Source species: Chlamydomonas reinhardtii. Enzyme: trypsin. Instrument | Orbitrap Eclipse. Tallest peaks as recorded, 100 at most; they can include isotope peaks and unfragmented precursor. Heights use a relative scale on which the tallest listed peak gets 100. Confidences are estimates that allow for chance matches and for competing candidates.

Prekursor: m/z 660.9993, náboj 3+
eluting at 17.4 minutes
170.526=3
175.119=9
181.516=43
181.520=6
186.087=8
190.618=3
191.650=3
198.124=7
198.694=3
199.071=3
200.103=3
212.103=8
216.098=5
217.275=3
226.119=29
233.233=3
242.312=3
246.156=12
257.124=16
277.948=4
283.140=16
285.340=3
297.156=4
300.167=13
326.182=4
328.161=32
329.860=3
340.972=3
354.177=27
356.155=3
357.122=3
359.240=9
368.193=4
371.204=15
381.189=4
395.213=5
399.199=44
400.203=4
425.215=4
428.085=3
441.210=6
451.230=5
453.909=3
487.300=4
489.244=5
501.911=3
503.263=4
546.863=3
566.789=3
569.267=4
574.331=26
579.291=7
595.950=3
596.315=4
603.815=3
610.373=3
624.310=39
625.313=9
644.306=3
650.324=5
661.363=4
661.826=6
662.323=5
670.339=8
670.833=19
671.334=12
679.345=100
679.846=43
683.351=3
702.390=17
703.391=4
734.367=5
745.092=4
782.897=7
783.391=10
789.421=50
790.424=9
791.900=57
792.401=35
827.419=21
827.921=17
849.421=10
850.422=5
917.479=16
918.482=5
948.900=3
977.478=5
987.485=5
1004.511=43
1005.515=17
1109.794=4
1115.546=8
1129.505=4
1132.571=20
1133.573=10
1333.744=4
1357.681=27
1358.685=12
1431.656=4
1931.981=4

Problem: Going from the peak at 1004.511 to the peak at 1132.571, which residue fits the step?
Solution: The spacing comes out at 128.060. That corresponds to glutamine (Q), residue mass 128.059.

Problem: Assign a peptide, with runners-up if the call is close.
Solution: AAGGAAPQPQQSQSQSQLAR
Confidence: confident, 99%

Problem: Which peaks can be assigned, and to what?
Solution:
* 175.119 = y1
* 246.156 = y2
* 359.240 = y3
* 487.300 = y4
* 574.331 = y5
* 702.390 = y6
* 789.421 = y7
* 395.213 = y7 2+
* 917.479 = y8
* 1004.511 = y9
* 1132.571 = y10
* 566.789 = y10 2+
* 1357.681 = y12
* 679.345 = y12 2+
* 791.900 = y14 2+
* 827.419 = y15 2+
* 200.103 = b3
* 257.124 = b4
* 328.161 = b5
* 399.199 = b6
* 624.310 = b8
* 849.421 = b10
* 977.478 = b11
* 987.485 = y9-NH3
* 1115.546 = y10-NH3
* 670.339 = y12-H2O 2+
* 670.833 = y12-NH3 2+
* 734.367 = y13-H2O 2+
* 782.897 = y14-H2O 2+
* 783.391 = y14-NH3 2+
* 381.189 = b6-H2O
* 300.167 = a5
* 371.204 = a6
* 596.315 = a8
* 186.087 = int. AGG
* 198.124 = int. PQ-CO
* 216.098 = int. QS
* 226.119 = int. PQ
* 297.156 = int. APQ
* 354.177 = int. QPQ
* 368.193 = int. AAPQ
* 441.210 = int. PQQS
* 451.230 = int. PQPQ
* 569.267 = int. PQQSQ
* 579.291 = int. PQPQQ
* 400.203 = b6 M+1
* 625.313 = b8 M+1
* 671.334 = y12-NH3 2+ M+1
* 679.846 = y12 2+ M+1
* 703.391 = y6 M+1
* 790.424 = y7 M+1
* 792.401 = y14 2+ M+1
* 827.921 = y15 2+ M+1
* 850.422 = b10 M+1
* 918.482 = y8 M+1
* 1005.515 = y9 M+1
* 1133.573 = y10 M+1
* 1358.685 = y12 M+1

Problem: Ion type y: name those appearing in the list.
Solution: y1, y2, y3, y4, y5, y6, y7, y8, y9, y10, y12, y14 and y15.

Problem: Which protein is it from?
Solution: DAAF9 N-terminal domain-containing protein (CHLRE_11g467556v5, A0A2K3D7A4), residues 577 to 596.